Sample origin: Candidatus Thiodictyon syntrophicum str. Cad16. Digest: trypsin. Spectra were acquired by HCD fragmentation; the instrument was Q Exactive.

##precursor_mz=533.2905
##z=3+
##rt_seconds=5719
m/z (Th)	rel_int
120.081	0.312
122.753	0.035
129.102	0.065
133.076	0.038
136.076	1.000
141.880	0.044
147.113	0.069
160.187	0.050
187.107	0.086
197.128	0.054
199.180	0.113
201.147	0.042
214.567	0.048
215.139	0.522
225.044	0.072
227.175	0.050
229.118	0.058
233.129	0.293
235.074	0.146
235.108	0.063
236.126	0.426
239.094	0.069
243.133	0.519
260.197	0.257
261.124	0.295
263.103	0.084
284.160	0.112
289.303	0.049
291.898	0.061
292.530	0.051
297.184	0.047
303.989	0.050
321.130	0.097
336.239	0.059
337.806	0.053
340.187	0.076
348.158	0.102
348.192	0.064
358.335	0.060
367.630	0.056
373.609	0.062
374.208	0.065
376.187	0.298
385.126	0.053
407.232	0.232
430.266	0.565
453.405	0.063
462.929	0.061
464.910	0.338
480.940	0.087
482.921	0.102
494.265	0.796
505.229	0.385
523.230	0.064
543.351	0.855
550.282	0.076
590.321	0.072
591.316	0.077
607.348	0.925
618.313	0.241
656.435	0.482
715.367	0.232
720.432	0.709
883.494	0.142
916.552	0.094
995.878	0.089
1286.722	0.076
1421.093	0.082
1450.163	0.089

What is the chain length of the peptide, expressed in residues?
13 residues long.

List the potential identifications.
LEIDFPYLLSM[Oxidation]IK - 0.99

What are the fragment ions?
imm(F) = 120.081 | y1-18 = 129.102 | imm(Y) = 136.076 | y1 = 147.113 | internal-LL-28 = 199.180 | a2 = 215.139 | internal-LL = 227.175 | internal-ID = 229.118 | internal-PY-28 = 233.129 | internal-SM[Oxidation] = 235.074 | internal-DF-28 = 235.108 | b2 = 243.133 | y2 = 260.197 | internal-PY = 261.124 | internal-DF = 263.103 | internal-LSM[Oxidation] = 348.158 | internal-PYL = 374.208 | internal-IDF = 376.187 | y3 = 407.232 | y4-64 = 430.266 | y4 = 494.265 | internal-EIDF = 505.229 | y5-64 = 543.351 | y5-17 = 590.321 | y5 = 607.348 | b5 = 618.313 | y6-64 = 656.435 | b6 = 715.367 | y6 = 720.432 | y7 = 883.494 | y8-64 = 916.552

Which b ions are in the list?
b2, b5 and b6.

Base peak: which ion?
The ion imm(Y) accounts for m/z 136.076: the immonium ion of tyrosine.

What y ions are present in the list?
y1, y2, y3, y4, y5, y6 and y7.